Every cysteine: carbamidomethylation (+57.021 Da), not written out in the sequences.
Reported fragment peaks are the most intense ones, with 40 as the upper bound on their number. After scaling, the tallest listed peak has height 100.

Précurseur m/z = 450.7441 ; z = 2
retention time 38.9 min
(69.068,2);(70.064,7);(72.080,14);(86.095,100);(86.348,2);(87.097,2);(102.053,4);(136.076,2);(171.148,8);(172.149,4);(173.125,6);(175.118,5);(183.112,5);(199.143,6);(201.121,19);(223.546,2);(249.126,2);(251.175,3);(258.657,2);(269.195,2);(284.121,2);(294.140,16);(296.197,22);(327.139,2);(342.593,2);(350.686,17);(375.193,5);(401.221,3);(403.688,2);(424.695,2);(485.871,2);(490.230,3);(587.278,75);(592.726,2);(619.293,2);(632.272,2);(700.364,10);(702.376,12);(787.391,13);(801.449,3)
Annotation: 175.118 y1 +R, 375.193 y3 +AE, 490.230 y4 +D, 587.278 y5 +P, 294.140 y5++, 700.364 y6 +I, 350.686 y6++, 787.391 y7 +S, 201.121 b2 +IS, 183.112 b2-H2O, 296.197 b3-H2O, 173.125 a2, 284.121 int(PDA), 70.064 P immonium, 86.095 L/I immonium, 102.053 E immonium, 87.097 L/I immonium 13C
Leading candidate: ISIPDAER
Match probability: 99%
Competing matches: none found
Calculated monoisotopic mass: 899.4712 Da; Intensity explained: 79%; Backbone bonds with an ion: 6 of 7; From protein: Poly(3-hydroxyalkanoate) granule-associated 12 kDa protein (gap12, I3R9Z1); Location: 76-83; Species: Haloferax mediterranei; Neutral mass: 899.474 Da; Order not shown by the fragments: A6-E7

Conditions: This sample is of Haloferax mediterranei ATCC 33500 origin. Experimental condition: strain: R-4 (ATCC 33500); material: membrane fraction (detergent micelles); genotype: wild type; treatment: anaerobic with 50 mM nitrate (denitrifying); time: 6 days anaerobic incubation; medium: 20% salt water with 0.5% yeast extract; extract: Triton X-100 solubilised membrane proteins; method: reversed-phase peptide LC, positive ESI QTOF, Auto MS/MS. Proteolytic enzyme: trypsin. Ions fragmented via CID.